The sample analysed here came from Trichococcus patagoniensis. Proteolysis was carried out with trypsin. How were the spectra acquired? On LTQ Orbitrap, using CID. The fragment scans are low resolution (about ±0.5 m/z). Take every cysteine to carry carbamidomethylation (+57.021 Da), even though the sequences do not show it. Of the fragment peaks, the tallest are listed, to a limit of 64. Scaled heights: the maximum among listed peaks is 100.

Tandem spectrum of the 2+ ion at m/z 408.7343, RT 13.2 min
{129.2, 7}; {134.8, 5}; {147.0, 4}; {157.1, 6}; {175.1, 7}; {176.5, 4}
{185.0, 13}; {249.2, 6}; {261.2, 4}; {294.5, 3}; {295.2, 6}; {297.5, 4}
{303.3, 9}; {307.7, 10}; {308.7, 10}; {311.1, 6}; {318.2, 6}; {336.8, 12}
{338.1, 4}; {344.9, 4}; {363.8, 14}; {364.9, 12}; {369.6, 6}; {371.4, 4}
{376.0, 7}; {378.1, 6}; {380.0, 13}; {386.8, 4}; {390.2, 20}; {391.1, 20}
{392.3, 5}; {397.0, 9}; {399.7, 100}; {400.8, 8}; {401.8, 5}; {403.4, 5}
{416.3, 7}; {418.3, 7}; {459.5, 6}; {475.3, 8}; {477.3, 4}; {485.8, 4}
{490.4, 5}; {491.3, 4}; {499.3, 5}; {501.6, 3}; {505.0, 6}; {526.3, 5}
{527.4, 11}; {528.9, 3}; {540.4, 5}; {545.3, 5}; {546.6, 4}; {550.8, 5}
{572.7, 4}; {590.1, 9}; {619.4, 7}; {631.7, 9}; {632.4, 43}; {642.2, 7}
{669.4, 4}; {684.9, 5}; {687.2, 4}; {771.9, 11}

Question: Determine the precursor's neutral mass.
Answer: 815.454 Da, where the mass equals 2 times (m/z − 1.00728).

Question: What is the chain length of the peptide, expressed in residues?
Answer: 7 amino acid residues.

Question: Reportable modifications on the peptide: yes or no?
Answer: No.

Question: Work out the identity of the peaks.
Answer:
175.1,y1
185.0,b2
303.3,y2
307.7,y5-18(2+)
399.7,p-18(2+)
416.3,y3
545.3,y4
632.4,y5
642.2,b6

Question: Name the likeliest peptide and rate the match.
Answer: {"LASELQR": 0.95}